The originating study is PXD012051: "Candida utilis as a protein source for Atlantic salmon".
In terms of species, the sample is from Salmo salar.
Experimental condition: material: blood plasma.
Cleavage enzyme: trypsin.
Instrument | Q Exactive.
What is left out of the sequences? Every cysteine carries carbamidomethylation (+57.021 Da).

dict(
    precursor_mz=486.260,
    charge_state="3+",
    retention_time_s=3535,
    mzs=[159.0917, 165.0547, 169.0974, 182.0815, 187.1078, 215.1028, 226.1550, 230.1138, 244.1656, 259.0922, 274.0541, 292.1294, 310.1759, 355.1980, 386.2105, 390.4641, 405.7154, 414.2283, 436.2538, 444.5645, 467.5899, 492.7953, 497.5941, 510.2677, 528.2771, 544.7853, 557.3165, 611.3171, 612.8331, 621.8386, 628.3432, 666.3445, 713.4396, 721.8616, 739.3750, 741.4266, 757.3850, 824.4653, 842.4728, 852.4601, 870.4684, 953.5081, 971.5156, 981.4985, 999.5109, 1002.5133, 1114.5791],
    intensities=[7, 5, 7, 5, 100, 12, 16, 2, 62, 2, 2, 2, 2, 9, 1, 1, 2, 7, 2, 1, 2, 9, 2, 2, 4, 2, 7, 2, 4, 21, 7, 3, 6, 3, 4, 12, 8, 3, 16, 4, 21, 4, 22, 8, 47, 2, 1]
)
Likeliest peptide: DVEELRTQLEPK 0.99
PTMs: none | Molecular formula: C62H105N17O23 | Monoisotopic mass: 1455.7569 Da | Explained intensity: 53% | Bonds covered: 6 of 11 | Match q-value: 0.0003 | Measured neutral mass: 1455.758 Da | Stretches of unproven order: D1-V2, R6-L9, P11-K12
Ions assigned: [(187.1078, "y3++"), (215.1028, "b2"), (226.1550, "y2-H2O"), (230.1138, "internal-TQ"), (244.1656, "y2"), (259.0922, "internal-EE"), (355.1980, "y3-H2O"), (436.2538, "y7++"), (492.7953, "y8++"), (528.2771, "internal-EELR"), (557.3165, "y9++"), (612.8331, "y10-H2O++"), (621.8386, "y10++")]